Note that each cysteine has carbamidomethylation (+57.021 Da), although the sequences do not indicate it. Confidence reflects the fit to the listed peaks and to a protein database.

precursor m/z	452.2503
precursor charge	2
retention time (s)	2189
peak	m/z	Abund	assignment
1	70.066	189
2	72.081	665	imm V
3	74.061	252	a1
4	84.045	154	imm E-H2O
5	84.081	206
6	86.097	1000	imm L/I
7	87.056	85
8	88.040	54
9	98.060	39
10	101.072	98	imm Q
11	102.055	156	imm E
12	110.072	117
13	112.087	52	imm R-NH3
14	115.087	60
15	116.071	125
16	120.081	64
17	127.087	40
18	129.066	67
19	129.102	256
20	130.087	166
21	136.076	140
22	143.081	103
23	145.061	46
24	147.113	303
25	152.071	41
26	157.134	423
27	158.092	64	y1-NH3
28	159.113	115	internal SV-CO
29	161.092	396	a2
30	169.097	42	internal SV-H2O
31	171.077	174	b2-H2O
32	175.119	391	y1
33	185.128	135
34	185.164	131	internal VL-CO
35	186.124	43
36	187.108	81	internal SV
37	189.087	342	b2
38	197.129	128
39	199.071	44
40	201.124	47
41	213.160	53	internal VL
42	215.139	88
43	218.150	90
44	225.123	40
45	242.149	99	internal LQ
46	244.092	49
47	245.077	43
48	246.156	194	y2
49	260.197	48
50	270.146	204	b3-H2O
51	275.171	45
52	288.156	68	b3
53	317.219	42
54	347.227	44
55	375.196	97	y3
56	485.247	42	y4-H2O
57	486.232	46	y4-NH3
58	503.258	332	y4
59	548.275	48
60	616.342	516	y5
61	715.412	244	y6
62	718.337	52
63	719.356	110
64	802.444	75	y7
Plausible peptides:
1) TSVLQEAR (99%)
Intensity explained: 63%
Bonds covered: 7 of 7
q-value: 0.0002
Protein: Probable coatomer subunit gamma (copg-1, Q22498)
Protein positions: 21-28
Taxon: Caenorhabditis elegans
Measured neutral mass: 902.486 Da

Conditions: The study covers Caenorhabditis elegans and Homo sapiens. Enzyme used for proteolysis: trypsin. Fragmentation by HCD; spectra measured on Q Exactive HF.